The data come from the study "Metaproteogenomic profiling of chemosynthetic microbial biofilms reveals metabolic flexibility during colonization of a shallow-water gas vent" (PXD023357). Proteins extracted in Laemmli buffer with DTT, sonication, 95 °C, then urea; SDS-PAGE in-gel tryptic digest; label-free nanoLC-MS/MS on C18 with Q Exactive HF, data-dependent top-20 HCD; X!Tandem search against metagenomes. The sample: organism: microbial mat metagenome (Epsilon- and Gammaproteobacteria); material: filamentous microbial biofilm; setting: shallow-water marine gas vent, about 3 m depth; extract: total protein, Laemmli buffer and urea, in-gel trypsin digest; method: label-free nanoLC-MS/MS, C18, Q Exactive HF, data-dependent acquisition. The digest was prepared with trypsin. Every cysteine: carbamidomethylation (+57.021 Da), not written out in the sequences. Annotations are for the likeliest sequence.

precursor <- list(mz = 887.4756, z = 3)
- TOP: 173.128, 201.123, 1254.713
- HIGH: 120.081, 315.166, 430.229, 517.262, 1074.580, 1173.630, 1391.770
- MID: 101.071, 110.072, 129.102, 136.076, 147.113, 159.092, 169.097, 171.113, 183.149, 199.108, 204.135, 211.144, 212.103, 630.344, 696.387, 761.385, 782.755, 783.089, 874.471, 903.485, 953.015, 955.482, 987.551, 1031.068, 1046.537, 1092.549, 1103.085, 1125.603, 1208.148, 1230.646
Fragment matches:
110.072 → imm. H
129.102 → y_1-18
147.113 → y_1
159.092 → imm. W
169.097 → internal PA
171.113 → internal AV
173.128 → a_2
199.108 → internal PT
201.123 → b_2
204.135 → y_2
212.103 → internal NP
315.166 → b_3
430.229 → y_4
517.262 → y_5
630.344 → y_6
696.387 → y_13^2
761.385 → y_7
782.755 → y_22^3
783.089 → y_22^3+i
874.471 → y_8
903.485 → y_16^2
953.015 → y_17^2
987.551 → y_9
1031.068 → y_19^2
1074.580 → y_20^2
1173.630 → y_22^2
1230.646 → y_23^2
1254.713 → y_12
1391.770 → y_13
Match: TVNPTSGVVDWIHPAVLIMLSPEGK, 0.99
Mods: none | Chemical formula: C121H194N30O35S | Mass error: +0.2 ppm | Matched intensity: 83% | Residues whose order the peaks leave open: T1-V2, P4-T5, G7-V8, D10-I12, P14-V16, P22-E23